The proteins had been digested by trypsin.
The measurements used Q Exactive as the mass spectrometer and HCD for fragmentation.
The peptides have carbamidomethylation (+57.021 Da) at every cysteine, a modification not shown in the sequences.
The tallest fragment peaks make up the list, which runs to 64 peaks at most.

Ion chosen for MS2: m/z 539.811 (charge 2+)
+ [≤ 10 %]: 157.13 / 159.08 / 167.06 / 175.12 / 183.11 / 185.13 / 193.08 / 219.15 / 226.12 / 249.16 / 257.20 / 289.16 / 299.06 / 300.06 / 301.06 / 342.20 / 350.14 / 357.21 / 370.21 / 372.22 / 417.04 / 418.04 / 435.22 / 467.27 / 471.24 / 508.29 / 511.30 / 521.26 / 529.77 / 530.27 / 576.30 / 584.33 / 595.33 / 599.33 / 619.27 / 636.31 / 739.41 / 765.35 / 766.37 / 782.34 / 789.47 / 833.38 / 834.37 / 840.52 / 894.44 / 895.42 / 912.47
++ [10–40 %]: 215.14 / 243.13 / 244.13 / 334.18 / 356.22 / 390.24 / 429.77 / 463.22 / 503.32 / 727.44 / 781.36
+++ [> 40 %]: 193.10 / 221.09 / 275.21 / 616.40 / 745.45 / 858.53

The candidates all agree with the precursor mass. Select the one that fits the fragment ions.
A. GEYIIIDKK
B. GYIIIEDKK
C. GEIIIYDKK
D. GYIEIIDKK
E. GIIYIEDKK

Candidate D: GYIEIIDKK.

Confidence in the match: 0.99
Fragment ions: 193.10 (a(2)); 215.14 (internal-IE-CO); 221.09 (b(2)); 243.13 (internal-IE); 244.13 (internal-DK); 257.20 (y(2)-H2O); 275.21 (y(2)); 334.18 (b(3)); 342.20 (internal-IID); 356.22 (internal-IEI); 357.21 (internal-IDK); 372.22 (y(3)-H2O); 390.24 (y(3)); 429.77 (y(7)++); 435.22 (a(4)); 463.22 (b(4)); 471.24 (internal-EIID); 503.32 (y(4)); 511.30 (y(8)++); 576.30 (b(5)); 616.40 (y(5)); 727.44 (y(6)-H2O); 745.45 (y(6)); 840.52 (y(7)-H2O); 858.53 (y(7))